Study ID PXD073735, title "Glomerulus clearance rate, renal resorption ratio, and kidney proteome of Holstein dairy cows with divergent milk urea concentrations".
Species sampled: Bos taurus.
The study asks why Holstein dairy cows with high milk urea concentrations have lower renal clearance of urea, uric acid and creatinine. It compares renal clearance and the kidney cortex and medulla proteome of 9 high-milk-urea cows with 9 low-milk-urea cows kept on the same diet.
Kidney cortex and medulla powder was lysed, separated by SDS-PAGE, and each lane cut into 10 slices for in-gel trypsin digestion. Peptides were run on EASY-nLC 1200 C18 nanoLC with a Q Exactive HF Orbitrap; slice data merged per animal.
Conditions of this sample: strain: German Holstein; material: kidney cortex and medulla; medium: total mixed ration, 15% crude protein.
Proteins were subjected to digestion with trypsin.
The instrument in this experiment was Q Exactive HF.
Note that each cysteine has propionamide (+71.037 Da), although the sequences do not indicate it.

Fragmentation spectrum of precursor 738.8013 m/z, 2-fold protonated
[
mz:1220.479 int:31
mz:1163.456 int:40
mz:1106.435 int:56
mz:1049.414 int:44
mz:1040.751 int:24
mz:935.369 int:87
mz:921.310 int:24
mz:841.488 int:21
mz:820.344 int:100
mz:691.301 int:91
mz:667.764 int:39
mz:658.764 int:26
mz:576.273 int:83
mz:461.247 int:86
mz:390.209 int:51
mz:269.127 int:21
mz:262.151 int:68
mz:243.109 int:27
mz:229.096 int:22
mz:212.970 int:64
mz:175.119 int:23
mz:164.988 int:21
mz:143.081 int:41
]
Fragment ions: y1 at 175.119, y2 at 262.151, y3 at 390.209, y4 at 461.247, y5 at 576.273, y6 at 691.301, y7 at 820.344, y8 at 935.369, y9 at 1049.414, y10 at 1106.435, y11 at 1163.456, y12 at 1220.479, y14(2+) at 667.764, b2 at 143.081, y14-H2O(2+) at 658.764, AGGG internal at 243.109
Candidate: AAGGGGGNDEDDAQSR
Conf.: 99%
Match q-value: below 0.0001
Observed mass: 1475.588 Da
Order not shown by the fragments: none